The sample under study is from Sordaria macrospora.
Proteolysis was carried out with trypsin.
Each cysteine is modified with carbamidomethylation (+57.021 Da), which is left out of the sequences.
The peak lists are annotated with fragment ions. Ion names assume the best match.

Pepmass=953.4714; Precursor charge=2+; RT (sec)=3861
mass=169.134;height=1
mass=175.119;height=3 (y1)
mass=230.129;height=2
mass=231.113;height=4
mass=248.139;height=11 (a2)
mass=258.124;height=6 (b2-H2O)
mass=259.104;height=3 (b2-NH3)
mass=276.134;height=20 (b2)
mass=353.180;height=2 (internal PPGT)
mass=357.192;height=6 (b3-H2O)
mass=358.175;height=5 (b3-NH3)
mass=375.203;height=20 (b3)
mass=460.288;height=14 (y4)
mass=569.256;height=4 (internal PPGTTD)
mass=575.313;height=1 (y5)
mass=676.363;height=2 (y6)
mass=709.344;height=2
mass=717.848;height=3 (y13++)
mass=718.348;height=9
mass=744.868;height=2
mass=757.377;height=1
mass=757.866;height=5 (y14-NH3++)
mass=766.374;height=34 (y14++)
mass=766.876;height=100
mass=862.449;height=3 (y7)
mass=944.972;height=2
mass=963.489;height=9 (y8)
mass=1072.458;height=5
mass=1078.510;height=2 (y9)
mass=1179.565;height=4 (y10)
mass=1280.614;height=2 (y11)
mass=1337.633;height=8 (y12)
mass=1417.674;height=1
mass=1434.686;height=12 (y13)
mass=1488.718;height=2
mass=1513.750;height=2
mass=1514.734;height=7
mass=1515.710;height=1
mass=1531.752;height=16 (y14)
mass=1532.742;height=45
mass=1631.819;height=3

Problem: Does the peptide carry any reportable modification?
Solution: No modifications to list.

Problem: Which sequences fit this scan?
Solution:
1) QFVPPGTTDTWTDATLR	99%

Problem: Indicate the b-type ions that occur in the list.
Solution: b2 and b3.

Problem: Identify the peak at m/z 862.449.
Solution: The identity of the m/z 862.449 peak is y7: the last 7 residues (WTDATLR), charge 1+.

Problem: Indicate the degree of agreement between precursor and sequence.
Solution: Theoretical m/z 953.4707; mass error +0.7 ppm.